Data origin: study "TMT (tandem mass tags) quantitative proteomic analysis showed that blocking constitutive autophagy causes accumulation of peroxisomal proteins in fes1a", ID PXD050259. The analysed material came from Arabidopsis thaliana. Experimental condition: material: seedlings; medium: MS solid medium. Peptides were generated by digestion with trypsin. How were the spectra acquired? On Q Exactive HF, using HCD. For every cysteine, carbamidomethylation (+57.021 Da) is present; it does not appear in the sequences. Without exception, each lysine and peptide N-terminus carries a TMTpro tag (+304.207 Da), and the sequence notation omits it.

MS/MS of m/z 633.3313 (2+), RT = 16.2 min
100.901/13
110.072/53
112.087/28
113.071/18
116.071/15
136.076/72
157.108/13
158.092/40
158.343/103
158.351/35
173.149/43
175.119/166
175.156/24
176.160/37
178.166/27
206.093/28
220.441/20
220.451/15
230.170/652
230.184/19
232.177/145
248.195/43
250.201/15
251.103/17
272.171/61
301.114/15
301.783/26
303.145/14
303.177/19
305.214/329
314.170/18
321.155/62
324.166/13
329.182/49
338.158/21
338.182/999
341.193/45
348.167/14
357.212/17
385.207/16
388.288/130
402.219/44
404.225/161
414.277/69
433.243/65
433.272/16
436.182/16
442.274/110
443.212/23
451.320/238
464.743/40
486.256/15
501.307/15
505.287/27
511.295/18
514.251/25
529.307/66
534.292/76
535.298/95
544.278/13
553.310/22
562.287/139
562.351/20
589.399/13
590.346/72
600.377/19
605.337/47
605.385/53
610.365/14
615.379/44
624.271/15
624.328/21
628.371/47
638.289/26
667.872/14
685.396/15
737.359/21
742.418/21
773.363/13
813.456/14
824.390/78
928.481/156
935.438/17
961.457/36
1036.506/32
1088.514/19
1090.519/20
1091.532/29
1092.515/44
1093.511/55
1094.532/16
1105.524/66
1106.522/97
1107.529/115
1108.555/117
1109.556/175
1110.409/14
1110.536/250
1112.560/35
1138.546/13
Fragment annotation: 175.119 -> y1 +R; 338.182 -> y2 +Y; 638.289 -> y6; 737.359 -> y7 +V; 824.390 -> y8 +S; 442.274 -> b1 +H; 529.307 -> b2 +S; 628.371 -> b3 +V; 685.396 -> b4 +G; 742.418 -> b5 +G; 813.456 -> b6 +A; 928.481 -> b7 +D; 464.743 -> b7++; 157.108 -> y1-H2O; 158.092 -> y1-NH3; 321.155 -> y2-NH3; 436.182 -> y3-NH3; 511.295 -> b2-H2O; 610.365 -> b3-H2O; 414.277 -> a1; 501.307 -> a2; 600.377 -> a3; 624.328 -> precursor-H2O++; 301.114 -> GGAD internal; 110.072 -> H immonium; 112.087 -> R-NH3 immonium; 136.076 -> Y immonium; 305.214 -> cleaved tag
Top hit: HSVGGADYR - 0.99
Modifications: only the fixed ones; Chemical formula: C48[13C]7H85N15[15N]2O17; Calculated monoisotopic mass: 1264.6485 Da; Mass error: -0.3 ppm; Precursor neutral mass: 1264.648 Da